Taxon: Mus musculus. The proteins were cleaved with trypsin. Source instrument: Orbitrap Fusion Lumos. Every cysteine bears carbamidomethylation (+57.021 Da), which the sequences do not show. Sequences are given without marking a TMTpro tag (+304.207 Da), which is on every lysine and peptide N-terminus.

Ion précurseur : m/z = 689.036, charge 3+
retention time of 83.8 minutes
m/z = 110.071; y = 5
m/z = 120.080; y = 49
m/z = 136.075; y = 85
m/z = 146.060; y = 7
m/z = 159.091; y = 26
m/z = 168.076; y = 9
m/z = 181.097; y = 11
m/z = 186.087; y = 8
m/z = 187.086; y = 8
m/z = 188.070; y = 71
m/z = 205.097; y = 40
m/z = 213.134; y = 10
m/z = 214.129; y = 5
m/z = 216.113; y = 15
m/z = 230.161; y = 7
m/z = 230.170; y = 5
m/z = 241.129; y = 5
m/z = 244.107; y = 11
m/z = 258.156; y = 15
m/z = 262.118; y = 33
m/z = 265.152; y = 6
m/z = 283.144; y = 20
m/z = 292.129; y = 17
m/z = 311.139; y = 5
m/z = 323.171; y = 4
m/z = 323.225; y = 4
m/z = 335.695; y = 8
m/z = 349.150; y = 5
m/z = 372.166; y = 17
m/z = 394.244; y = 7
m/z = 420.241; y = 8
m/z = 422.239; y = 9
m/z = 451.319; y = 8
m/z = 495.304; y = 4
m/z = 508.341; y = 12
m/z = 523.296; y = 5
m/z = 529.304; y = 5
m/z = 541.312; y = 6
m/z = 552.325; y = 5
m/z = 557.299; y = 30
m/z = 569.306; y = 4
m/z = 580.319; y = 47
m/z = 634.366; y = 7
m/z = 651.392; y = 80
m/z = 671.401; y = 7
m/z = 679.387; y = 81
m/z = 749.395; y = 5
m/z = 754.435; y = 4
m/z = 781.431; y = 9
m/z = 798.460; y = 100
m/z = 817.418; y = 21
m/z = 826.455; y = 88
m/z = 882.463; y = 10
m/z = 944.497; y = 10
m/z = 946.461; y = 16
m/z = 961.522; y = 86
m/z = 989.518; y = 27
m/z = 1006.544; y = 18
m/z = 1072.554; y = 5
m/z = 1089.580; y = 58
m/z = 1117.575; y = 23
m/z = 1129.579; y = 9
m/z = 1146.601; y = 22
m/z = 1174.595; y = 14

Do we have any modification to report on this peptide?
Yes. The peptide carries the following: oxidation on M4.

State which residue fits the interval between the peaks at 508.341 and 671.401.
The gap is 163.060, which matches tyrosine (Y), residue mass 163.063.

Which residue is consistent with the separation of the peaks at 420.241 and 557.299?
A difference of 137.058 is observed; it matches histidine (H), residue mass 137.059.

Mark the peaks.
451.319 y1 | 508.341 y2 | 671.401 y3 | 1006.544 y6 | 420.241 b1 | 557.299 b2 | 335.695 b3++ | 817.418 b4 | 946.461 b5 | 754.435 y4-H2O | 989.518 y6-NH3 | 882.463 b5-CH4SO | 529.304 a2 | 110.071 H immonium | 120.080 F immonium | 136.075 Y immonium

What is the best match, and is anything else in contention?
DHIM[+15.9949]EIFSTYGK
Reliability: 99%
Runners-up: none found

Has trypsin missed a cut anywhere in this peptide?
Count: 0.

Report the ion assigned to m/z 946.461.
Peak m/z 946.461 -> b5: the first 5 residues (DHIME), charge 1+.

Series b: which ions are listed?
b1, b2, b3, b4 and b5.

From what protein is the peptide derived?
RNA-binding protein with serine-rich domain 1 (Rnps1, Q99M28), residues 175 to 186.